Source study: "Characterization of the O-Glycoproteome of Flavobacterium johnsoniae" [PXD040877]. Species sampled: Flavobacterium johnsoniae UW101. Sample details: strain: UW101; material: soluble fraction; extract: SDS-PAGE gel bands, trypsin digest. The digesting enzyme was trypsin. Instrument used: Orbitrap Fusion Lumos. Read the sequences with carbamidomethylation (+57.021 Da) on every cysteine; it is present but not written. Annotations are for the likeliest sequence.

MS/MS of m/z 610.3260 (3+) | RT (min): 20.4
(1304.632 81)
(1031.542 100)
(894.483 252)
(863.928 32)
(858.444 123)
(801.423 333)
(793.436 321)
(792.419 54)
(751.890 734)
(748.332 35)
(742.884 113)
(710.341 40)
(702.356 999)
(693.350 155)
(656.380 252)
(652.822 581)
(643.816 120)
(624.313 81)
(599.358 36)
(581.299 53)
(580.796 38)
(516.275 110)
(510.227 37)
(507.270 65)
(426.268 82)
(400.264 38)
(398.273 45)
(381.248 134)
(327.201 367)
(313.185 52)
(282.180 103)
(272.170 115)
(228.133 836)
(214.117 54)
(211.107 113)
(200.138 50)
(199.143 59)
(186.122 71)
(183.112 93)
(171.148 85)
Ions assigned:
| m/z | ion |
|---|---|
| 272.170 | y2 +PR |
| 400.264 | y3 +K |
| 599.358 | y5 +AQ |
| 656.380 | y6 +G |
| 793.436 | y7 +H |
| 894.483 | y8 +T |
| 1031.542 | y9 +H |
| 516.275 | y9 2+ |
| 580.796 | y10 2+ +E |
| 624.313 | y11 2+ +S |
| 1304.632 | y12 +G |
| 652.822 | y12 2+ |
| 702.356 | y13 2+ +V |
| 751.890 | y14 2+ +V |
| 801.423 | y15 2+ +V |
| 858.444 | y16 2+ +N |
| 228.133 | b2 +LN |
| 327.201 | b3 +V |
| 426.268 | b4 +V |
| 507.270 | y9-H2O 2+ |
| 643.816 | y12-H2O 2+ |
| 693.350 | y13-H2O 2+ |
| 742.884 | y14-H2O 2+ |
| 792.419 | y15-H2O 2+ |
| 211.107 | b2-NH3 |
| 200.138 | a2 |
| 398.273 | a4 |
| 171.148 | int VV-CO |
| 186.122 | int NV-CO |
| 199.143 | int VV |
| 214.117 | int NV |
| 313.185 | int NVV |
| 581.299 | y10 2+ M+1 |
Leading candidate: LNVVVGSEHTHGAQKPR (confidence 99%)
Modifications: none
Formula: C78H129N27O24
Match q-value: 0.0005
Protein's organism: Flavobacterium johnsoniae
Termini: one end was not made by the enzyme
Order not shown by the fragments: A13-Q14, P16-R17